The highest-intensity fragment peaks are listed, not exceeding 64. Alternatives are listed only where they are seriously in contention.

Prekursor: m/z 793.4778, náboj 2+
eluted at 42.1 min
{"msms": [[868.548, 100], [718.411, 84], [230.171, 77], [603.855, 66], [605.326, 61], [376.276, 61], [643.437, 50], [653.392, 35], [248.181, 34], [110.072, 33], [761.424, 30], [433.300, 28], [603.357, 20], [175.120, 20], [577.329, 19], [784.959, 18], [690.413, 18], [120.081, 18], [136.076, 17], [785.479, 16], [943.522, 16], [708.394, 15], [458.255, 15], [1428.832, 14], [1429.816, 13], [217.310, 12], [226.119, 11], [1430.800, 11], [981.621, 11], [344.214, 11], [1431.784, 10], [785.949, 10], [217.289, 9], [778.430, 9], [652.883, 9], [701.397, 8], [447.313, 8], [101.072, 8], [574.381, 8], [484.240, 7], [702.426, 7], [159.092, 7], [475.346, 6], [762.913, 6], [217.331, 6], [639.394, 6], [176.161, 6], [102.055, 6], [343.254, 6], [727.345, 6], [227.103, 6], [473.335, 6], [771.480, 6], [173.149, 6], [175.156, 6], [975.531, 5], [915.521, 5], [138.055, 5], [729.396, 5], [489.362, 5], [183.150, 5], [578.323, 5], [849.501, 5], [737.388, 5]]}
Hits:
* [+229.1629]-NNFIPQPIGK[+229.1629] (0.99)
Error: +1.1 ppm; Matched intensity: 52%; Backbone bonds with an ion: 7 of 9; Measured neutral mass: 1584.941 Da
Annotation:
  101.072 imm(Q)
  120.081 imm(F)
  226.119 internal PQ
  230.171 whole tag
  344.214 b(1)+
  376.276 y(1)+
  433.300 y(2)+
  458.255 b(2)+
  577.329 a(3)+
  605.326 b(3)+
  643.437 y(4)+
  690.413 a(4)+
  718.411 b(4)+
  784.959 parent-NH3++
  868.548 y(6)+
  943.522 b(6)+
  981.621 y(7)+

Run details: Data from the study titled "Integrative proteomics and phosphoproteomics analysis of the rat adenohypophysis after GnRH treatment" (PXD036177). The biological material was derived from Rattus norvegicus. Recorded for this sample: material: adenohypophysis; multiplexed conditions: negative control and GnRH (gonadorelin) treated. Proteins were proteolysed with trypsin. Spectra from Q Exactive HF, fragmentation method HCD.